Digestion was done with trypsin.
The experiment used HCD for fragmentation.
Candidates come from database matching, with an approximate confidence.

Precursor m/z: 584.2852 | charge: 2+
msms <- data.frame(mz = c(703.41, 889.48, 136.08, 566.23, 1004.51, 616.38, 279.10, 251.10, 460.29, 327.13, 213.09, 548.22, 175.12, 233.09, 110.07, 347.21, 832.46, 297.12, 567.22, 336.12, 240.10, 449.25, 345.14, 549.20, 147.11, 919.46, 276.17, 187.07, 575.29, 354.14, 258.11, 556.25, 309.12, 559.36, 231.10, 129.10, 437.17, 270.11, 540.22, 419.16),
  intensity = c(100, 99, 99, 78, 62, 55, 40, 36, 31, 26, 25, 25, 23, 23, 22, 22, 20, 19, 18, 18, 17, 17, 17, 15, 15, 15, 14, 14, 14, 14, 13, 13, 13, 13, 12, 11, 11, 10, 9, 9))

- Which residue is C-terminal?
  R (arginine).

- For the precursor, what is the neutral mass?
  Neutral mass = 2 × (m/z − 1.00728) = 1166.556 Da.

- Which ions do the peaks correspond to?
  {"immonium Y": 136.08, "y1": 175.12, "int(GE)": 187.07, "a2": 251.10, "y2": 276.17, "b2": 279.10, "b3": 336.12, "y3": 347.21, "y4": 460.29, "y5": 559.36, "parent-H2O²⁺": 575.29, "y6": 616.38, "y7": 703.41, "y8": 832.46, "y9": 889.48, "y10": 1004.51}

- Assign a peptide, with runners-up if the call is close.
  YDGESGVLATR (99%)

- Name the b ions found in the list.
  b2 and b3.

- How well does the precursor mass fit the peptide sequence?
  The theoretical m/z is 584.2857, which gives an error of -0.8 ppm.

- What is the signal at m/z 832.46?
  The ion observed at m/z 832.46 is y8. It represents the last 8 residues (ESGVLATR), charge 1+.

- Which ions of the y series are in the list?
  y1, y2, y3, y4, y5, y6, y7, y8, y9 and y10.